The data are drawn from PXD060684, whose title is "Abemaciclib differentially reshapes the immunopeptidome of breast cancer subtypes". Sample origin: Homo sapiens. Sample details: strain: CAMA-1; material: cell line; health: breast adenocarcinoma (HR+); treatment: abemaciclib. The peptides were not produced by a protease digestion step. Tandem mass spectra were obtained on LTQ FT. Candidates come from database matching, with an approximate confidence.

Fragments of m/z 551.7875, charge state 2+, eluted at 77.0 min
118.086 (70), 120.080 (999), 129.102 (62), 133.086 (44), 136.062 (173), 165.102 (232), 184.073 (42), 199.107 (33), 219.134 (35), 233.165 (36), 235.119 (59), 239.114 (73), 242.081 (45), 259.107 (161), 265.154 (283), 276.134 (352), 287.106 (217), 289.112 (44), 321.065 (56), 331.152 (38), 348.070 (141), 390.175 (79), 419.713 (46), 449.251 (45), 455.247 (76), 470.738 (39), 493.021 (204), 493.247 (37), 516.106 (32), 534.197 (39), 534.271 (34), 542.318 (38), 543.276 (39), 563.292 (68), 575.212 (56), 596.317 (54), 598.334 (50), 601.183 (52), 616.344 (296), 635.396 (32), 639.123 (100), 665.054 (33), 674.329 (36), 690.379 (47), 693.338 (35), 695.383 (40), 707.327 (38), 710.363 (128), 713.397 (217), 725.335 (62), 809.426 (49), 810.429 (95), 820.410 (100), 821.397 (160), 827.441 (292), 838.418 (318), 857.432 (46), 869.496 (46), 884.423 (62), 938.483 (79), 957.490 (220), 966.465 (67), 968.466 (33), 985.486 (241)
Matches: {"FQNPHTLFV": "secure, 99%"}
Mods: none
Chemical formula: C53H75N13O13
Calculated monoisotopic mass: 1101.5607 Da
Mass error: -0.3 ppm
Share of listed intensity explained: 64%
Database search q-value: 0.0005
Protein: Protein GREB1 (GREB1, Q4ZG55)
Position in protein: 758-766
Ions assigned:
- 120.080: imm. F
- 276.134: b2
- 838.418: b7
- 616.344: y5
- 827.441: y7
- 265.154: y2
- 985.486: b8
- 957.490: a8
- 713.397: y6
- 259.107: b2-NH3
- 821.397: b7-NH3
- 820.410: b7-H2O
- 810.429: a7
- 390.175: b3
- 239.114: internal-HT
- 118.086: y1
- 725.335: b6
- 235.119: internal-PH
- 596.317: internal-PHTLF
- 598.334: y5-H2O
- 809.426: y7-H2O
- 419.713: b7++
- 449.251: internal-PHTL
- 695.383: y6-H2O
- 543.276: prec-NH3++
- 707.327: b6-H2O
- 493.247: b8++
- 968.466: b8-NH3